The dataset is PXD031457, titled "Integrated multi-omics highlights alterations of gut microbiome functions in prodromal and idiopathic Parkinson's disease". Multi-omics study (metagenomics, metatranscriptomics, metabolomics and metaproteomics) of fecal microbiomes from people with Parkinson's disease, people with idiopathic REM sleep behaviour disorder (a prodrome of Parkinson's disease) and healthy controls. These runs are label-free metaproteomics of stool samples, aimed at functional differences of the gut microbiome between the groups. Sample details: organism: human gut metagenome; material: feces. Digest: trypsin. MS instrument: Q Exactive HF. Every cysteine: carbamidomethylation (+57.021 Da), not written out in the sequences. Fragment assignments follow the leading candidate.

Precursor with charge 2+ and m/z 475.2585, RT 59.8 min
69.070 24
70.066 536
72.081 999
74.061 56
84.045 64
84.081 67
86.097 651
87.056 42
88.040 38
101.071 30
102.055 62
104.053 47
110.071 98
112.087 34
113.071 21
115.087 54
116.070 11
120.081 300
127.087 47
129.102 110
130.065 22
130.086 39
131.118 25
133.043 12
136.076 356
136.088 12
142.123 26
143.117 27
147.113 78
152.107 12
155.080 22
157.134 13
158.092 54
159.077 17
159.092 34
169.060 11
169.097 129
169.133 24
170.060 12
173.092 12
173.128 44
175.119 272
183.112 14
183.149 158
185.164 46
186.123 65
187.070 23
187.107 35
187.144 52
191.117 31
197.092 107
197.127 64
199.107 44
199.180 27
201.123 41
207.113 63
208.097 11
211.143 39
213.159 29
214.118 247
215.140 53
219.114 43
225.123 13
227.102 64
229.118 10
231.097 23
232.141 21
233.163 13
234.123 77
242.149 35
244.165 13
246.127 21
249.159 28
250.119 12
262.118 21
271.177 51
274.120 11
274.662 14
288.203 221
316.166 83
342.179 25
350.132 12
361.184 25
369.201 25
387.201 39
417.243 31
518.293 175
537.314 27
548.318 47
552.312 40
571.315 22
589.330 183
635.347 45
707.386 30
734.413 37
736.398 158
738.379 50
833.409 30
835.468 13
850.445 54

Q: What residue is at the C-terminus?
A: R (arginine).

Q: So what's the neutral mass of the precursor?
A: By the relation M = (m/z − 1.00728) × 2, M is 948.502 Da.

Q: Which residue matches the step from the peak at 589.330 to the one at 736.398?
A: Here the gap is 147.068, a match for phenylalanine (F) with its residue mass of 147.068.

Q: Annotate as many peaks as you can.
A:
* 175.119 = y1 +R
* 288.203 = y2 +L
* 417.243 = y3 +E
* 518.293 = y4 +T
* 589.330 = y5 +A
* 736.398 = y6 +F
* 850.445 = y7 +N
* 214.118 = b2 +VN
* 361.184 = b3 +F
* 158.092 = y1-NH3
* 271.177 = y2-NH3
* 571.315 = y5-H2O
* 833.409 = y7-NH3
* 197.092 = b2-NH3
* 186.123 = a2
* 155.080 = internal-AT-H2O
* 173.092 = internal-AT
* 191.117 = internal-FA-CO
* 219.114 = internal-FA
* 231.097 = internal-TE
* 234.123 = internal-NF-CO
* 262.118 = internal-NF
* 72.081 = Imm-V
* 74.061 = Imm-T
* 84.045 = Imm-E-H2O
* 86.097 = Imm-L/I
* 87.056 = Imm-N
* 102.055 = Imm-E
* 112.087 = Imm-R-NH3
* 120.081 = Imm-F

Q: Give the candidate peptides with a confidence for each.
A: VNFATELR
Confidence: almost certain, 99%
Also possible: none